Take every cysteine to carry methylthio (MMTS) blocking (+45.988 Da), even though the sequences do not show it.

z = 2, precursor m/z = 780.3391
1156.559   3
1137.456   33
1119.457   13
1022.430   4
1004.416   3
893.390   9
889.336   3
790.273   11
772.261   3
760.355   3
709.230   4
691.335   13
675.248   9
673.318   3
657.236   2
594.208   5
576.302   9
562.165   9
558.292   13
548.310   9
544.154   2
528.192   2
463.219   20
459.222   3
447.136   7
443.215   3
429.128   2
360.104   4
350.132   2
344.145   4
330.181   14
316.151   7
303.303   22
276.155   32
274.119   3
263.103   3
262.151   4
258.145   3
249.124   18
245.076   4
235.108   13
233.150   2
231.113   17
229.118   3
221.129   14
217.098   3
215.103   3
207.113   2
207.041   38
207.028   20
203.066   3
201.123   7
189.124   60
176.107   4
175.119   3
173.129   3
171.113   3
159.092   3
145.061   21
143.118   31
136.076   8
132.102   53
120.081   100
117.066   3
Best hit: FTVDLDSDEDFSGL
Conf.: 0.99
Could also be: none found
Modified residues: none; Monoisotopic mass: 1558.6675 Da; Cleavages seen: 10 of 13; Peptide ends: one end was not made by the enzyme; Order taken from the database: F1-T2, V3-D4, S7-D8
What each peak is:
internal SG-CO 117.07
imm. F 120.08
y1 132.10
internal SG 145.06
y2-H2O 171.11
internal TV-CO 173.13
y2 189.12
internal TV 201.12
internal DS 203.07
internal FS-CO 207.11
internal VD 215.10
internal FS-H2O 217.10
a2 221.13
internal DL 229.12
b2-H2O 231.11
internal FS 235.11
internal DE 245.08
b2 249.12
y3-H2O 258.15
internal DF 263.10
y3 276.16
internal TVD 316.15
b3-H2O 330.18
internal DLD 344.15
internal DFS 350.13
internal DED 360.10
internal VDLD 443.22
internal DSDE 447.14
b4 463.22
a5 548.31
b5-H2O 558.29
b5 576.30
b6-H2O 673.32
b6 691.34
b7-H2O 760.36
b8 893.39
b9-H2O 1004.42
b9 1022.43
b10-H2O 1119.46
b10 1137.46

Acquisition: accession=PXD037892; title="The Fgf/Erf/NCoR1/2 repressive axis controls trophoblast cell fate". The sample analysed here came from Mus musculus. Sample details: strain: TSGFP trophoblast stem cell line; material: trophoblast stem cells; genotype: Tbl1x-3xFlag overexpression; treatment: PD0325901; dose: 3 µM; extract: anti-FLAG co-immunoprecipitation of nuclear extract, on-bead digest; method: Q Exactive HF. Protease used: trypsin. The method of fragmentation was HCD.